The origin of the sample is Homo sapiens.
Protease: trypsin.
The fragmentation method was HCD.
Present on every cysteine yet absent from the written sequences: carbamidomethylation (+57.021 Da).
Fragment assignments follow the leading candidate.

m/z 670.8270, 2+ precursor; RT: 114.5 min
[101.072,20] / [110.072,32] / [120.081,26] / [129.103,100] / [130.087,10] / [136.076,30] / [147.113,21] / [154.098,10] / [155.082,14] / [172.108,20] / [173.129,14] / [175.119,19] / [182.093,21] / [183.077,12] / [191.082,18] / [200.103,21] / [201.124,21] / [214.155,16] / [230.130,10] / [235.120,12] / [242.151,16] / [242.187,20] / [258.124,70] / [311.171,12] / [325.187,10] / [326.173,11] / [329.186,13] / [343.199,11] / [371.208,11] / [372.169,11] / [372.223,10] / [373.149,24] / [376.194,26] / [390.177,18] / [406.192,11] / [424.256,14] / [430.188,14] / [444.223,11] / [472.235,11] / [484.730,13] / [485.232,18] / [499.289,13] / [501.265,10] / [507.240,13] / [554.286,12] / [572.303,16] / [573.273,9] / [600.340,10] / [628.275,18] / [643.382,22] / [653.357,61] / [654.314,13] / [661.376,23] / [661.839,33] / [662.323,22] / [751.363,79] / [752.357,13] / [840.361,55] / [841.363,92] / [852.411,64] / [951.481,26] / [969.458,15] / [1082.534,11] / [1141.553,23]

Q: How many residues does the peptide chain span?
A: Residues: 12.

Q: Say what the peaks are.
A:
mz,ion
147.113,y1
406.192,y4
507.240,y5
654.314,y6
751.363,y7
852.411,y8
951.481,y9
1141.553,y10
200.103,b2
390.177,b3
129.103,y1-H2O
130.087,y1-NH3
182.093,b2-H2O
183.077,b2-NH3
372.169,b3-H2O
373.149,b3-NH3
573.273,b5-NH3
101.072,a1
172.108,a2
120.081,Imm-F

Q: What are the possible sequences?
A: QAW[Trp->Kynurenin]VTPFTSGDK, 90%

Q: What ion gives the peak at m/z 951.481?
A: Peak at m/z 951.481, assigned y9: the last 9 residues (VTPFTSGDK), charge 1+.

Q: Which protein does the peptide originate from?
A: Short-chain specific acyl-CoA dehydrogenase, mitochondrial (ACADS, P16219), residues 137 to 148.

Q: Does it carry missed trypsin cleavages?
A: No.